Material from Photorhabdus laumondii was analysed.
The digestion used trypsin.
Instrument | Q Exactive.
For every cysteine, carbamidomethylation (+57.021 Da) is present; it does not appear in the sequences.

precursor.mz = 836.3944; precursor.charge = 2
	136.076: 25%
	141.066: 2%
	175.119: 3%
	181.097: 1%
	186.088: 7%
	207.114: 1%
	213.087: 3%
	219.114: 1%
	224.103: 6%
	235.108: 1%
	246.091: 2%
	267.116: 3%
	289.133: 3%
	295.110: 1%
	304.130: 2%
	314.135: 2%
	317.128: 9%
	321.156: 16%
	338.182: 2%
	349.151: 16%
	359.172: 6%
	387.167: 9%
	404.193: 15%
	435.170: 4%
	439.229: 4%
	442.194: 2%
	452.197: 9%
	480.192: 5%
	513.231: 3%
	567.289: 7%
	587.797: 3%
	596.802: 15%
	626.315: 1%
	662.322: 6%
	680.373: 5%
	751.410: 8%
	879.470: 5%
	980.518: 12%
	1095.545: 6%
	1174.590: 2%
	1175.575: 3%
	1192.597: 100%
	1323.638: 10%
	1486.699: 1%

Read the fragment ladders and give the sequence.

From precursor m/z 836.3944 and charge 2+, the neutral mass comes to 1670.774 Da.

Stepping through the y ions from the C-terminus, beginning from water plus a proton (19.018):
y1 175.119: +156.101 = R
y2 338.182: +163.063 = Y
y3 439.229: +101.047 = T
y4 567.289: +128.060 = Q
y5 680.373: +113.084 = L/I
y6 751.410: +71.037 = A
y7 879.470: +128.060 = Q
y8 980.518: +101.048 = T
y9 1095.545: +115.027 = D
y10 1192.597: +97.052 = P
y11 1323.638: +131.041 = M
y12 1486.699: +163.061 = Y
Step from the last y ion to MH+: 185.08 = possibly A + N, or G + Q

From the N-terminus, the b series, with one proton (1.007) as its origin:
b? 186.088: +185.081 = possibly A + N, or G + Q
b? 349.151: +163.063 = Y
b? 480.192: +131.041 = M

Combined: {185.081}YMPDTQALQTYR. These steps give only the mass of each gap. Any L could be I.

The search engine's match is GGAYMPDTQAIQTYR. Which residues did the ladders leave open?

185.081 = GGA (calculated 185.080)
The whole peptide comes to 1670.772 Da, against 1670.774 measured.

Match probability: 99%
Explained peaks:
y1	175.119
y2	338.182
y3	439.229
y4	567.289
y5	680.373
y6	751.410
y7	879.470
y8	980.518
y9	1095.545
y10	1192.597
y10++	596.802
y11	1323.638
y11++	662.322
y12	1486.699
b3	186.088
b4	349.151
b5	480.192
y2-NH3	321.156
y10-H2O	1174.590
y10-NH3	1175.575
y10-H2O++	587.797
a5	452.197
internal-AY-CO	207.114
internal-PD	213.087
internal-AY	235.108
internal-YM-CO	267.116
internal-YM	295.110
internal-PDT	314.135
internal-PDTQ	442.194
internal-PDTQA	513.231
internal-PDTQAI	626.315
Y immonium	136.076